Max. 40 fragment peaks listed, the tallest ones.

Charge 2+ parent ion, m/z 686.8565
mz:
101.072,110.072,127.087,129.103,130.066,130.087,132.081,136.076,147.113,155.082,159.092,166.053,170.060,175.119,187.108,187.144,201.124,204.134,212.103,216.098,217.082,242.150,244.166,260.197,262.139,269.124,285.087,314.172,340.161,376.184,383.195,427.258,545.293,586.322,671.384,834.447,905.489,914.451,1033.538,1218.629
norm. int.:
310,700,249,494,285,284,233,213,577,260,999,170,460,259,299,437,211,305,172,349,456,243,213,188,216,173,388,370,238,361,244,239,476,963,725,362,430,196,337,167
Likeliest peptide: GPGGAQAYPALSQR
Assignment confidence: 99%
Calculated mass: 1371.6895 Da
Error: +6.5 ppm
Organism: Caenorhabditis elegans
Precursor neutral mass: 1371.698 Da
Order not fixed by the main ion series: G1-P2, P9-Q13
Peak labels: 175.119 [y1], 671.384 [y6], 834.447 [y7], 905.489 [y8], 1033.538 [y9], 1218.629 [y12], 155.082 [b2], 212.103 [b3], 269.124 [b4], 340.161 [b5], 127.087 [a2], 101.072 [Imm-Q], 136.076 [Imm-Y]

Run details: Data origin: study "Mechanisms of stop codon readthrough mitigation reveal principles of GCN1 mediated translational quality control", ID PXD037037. The study's record names Caenorhabditis elegans and Homo sapiens. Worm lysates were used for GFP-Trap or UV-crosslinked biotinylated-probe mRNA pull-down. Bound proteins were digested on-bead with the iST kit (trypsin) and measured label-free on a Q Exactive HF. The proteins were cleaved with trypsin. The spectra come from Q Exactive HF, and fragmentation was by HCD.